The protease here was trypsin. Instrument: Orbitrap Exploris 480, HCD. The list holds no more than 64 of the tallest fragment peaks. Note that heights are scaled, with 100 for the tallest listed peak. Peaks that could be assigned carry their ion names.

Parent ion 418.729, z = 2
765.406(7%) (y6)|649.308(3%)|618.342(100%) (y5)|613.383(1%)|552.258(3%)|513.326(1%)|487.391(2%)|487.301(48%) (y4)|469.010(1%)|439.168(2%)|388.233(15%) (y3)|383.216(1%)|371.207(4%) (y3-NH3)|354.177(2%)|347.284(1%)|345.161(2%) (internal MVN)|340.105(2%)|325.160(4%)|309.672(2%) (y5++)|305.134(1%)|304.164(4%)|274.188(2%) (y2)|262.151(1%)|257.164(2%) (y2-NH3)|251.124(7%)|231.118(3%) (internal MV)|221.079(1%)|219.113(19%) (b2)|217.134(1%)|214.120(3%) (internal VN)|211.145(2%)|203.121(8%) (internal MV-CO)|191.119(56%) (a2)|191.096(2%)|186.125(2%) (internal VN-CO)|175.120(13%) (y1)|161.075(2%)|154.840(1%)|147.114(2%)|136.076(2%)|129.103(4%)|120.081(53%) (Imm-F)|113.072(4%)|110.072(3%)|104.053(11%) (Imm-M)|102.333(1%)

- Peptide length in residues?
  Its length is 7 residues.

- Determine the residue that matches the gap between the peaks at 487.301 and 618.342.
  Observed 131.041, residue mass 131.040, matched to methionine (M).

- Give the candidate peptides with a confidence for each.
    AFMVNVR [99%]

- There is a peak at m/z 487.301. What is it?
  The ion y4 gives the peak at m/z 487.301; it corresponds to the last 4 residues (VNVR), charge 1+.

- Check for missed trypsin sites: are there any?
  No, none.